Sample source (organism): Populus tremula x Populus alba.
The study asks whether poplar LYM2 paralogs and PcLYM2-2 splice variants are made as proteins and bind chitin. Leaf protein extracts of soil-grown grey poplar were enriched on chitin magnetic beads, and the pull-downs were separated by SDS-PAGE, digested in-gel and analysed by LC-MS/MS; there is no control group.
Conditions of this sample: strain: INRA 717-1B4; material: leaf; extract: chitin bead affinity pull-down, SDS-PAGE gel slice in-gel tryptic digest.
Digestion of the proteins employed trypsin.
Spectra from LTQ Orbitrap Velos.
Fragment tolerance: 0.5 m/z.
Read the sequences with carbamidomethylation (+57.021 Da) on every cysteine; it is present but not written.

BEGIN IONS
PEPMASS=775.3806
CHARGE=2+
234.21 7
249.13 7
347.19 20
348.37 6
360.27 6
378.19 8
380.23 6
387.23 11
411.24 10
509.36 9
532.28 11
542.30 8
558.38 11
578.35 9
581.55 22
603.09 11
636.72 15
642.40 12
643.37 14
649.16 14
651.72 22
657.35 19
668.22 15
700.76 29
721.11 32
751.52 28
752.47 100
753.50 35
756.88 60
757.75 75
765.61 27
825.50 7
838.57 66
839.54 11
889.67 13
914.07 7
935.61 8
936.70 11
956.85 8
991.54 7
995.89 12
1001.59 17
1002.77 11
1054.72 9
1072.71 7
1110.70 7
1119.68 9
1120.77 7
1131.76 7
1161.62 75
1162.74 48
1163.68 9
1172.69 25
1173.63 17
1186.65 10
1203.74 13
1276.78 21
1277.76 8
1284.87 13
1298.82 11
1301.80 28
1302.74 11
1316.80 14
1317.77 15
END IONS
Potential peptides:
1. TFEGNYSQYIISK | 99%
Monoisotopic mass: 1548.7460 Da
Fragment annotation:
838.57: y7
1301.80: y11
751.52: y6
1172.69: y10
347.19: y3
1173.63: y10 iso1
1001.59: y8
1316.80: b11
1203.74: b10
532.28: b5-NH3
1002.77: y8 iso1
839.54: y7 iso1
558.38: y9²⁺
1302.74: y11 iso1
1186.65: b10-NH3
378.19: b3
234.21: y2
249.13: b2
360.27: b3-H2O